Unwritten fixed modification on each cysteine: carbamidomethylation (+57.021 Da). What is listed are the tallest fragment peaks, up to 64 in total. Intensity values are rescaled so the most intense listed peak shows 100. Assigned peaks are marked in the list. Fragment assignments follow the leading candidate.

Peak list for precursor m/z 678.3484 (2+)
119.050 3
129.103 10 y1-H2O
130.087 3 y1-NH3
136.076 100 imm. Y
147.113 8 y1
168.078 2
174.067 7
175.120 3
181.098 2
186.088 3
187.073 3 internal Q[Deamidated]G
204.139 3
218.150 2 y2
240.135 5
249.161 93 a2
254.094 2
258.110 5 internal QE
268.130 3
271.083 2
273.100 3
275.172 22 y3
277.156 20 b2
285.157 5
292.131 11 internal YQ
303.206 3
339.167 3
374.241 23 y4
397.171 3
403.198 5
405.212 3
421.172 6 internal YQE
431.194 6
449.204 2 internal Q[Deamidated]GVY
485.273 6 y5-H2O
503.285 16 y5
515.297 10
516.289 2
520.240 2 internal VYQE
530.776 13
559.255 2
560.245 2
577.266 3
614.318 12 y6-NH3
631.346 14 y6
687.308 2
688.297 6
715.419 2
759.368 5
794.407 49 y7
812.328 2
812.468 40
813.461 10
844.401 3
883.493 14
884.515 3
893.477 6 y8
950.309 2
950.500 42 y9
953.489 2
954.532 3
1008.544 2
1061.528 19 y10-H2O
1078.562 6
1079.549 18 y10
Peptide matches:
1. YLQ[Deamidated]GVYQEVGAK (90%)
2. YLQGVYQEVGAK selected as M+1 (10%)
Molecular formula: C62H94N14O20; Monoisotopic mass: 1354.6769 Da; Matched intensity: 71%; Bonds covered: 10 of 11; Protein: PWWP domain-containing DNA repair factor 3A (PWWP3A, Q2TAK8)

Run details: Sample organism: Homo sapiens. For digestion, trypsin was used. Acquired with HCD fragmentation.